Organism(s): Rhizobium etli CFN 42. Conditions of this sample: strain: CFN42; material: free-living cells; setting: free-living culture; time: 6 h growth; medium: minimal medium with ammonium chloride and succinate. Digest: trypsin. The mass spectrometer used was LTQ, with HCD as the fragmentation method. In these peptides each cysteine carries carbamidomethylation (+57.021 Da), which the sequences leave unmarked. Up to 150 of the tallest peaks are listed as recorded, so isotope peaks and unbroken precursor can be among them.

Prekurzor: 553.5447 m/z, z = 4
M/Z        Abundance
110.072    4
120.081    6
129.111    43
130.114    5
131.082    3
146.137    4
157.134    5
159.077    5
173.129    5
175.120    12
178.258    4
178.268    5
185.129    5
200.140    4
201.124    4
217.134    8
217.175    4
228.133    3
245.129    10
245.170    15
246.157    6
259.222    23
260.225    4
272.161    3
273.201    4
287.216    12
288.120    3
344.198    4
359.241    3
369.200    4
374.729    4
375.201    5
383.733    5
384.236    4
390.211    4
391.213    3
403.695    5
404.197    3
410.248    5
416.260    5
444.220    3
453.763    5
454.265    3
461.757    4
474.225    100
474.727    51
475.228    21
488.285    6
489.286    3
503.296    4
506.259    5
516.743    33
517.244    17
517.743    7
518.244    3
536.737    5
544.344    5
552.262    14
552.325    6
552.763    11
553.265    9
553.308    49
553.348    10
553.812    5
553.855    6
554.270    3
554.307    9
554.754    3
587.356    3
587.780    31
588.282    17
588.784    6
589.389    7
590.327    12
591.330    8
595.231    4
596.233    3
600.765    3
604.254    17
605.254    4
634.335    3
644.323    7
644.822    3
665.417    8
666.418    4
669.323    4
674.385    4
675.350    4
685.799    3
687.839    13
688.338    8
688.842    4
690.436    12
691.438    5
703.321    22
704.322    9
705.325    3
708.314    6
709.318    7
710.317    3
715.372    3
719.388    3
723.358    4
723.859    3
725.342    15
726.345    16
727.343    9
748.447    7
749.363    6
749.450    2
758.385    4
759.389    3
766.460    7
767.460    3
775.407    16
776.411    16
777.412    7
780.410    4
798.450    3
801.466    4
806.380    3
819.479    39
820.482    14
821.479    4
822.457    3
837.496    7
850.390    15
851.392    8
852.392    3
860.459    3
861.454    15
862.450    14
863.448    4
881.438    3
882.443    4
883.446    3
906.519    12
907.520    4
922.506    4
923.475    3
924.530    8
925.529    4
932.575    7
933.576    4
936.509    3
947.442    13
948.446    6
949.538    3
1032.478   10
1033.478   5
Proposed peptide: NLRPALTASLAAPEHYHGHR
Certainty: 0.99
Molecular formula: C97H151N33O27
Mass error: +1.8 ppm
Share of listed intensity explained: 29%
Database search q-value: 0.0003
Protein match: UPF0758 protein RHE_CH01848 (RHE_CH01848, Q2K946)
Location: 40-59
Taxon: Rhizobium etli
Peak assignments: [(110.072, "imm H"), (175.120, "y1"), (200.140, "a2"), (228.133, "b2"), (272.161, "internal-ASL"), (369.200, "y3"), (374.729, "b7-18^2"), (383.733, "b7^2"), (384.236, "b7^2 iso1"), (403.695, "y6^2"), (404.197, "y6^2 iso1"), (410.248, "b8-18^2"), (453.763, "b9-18^2"), (454.265, "internal-PALTA"), (506.259, "y4"), (516.743, "y8^2"), (517.244, "y8^2 iso1"), (517.743, "y8^2 iso2"), (518.244, "y8^2 iso3"), (587.780, "y10^2"), (588.282, "y10^2 iso1"), (588.784, "y10^2 iso2"), (644.323, "y11^2"), (644.822, "y11^2 iso1"), (665.417, "b6"), (666.418, "b6 iso1"), (669.323, "y5"), (687.839, "y12^2"), (688.338, "y12^2 iso1"), (688.842, "y12^2 iso2"), (723.358, "y13^2"), (723.859, "y13^2 iso1"), (748.447, "b7-18"), (749.450, "b7-18 iso1"), (766.460, "b7"), (767.460, "b7 iso1"), (806.380, "y6"), (819.479, "b8-18"), (820.482, "b8-18 iso1"), (821.479, "b8-18 iso2"), (837.496, "b8"), (906.519, "b9-18"), (907.520, "b9-18 iso1"), (924.530, "b9"), (925.529, "b9 iso1"), (1032.478, "y8"), (1033.478, "y8 iso1")]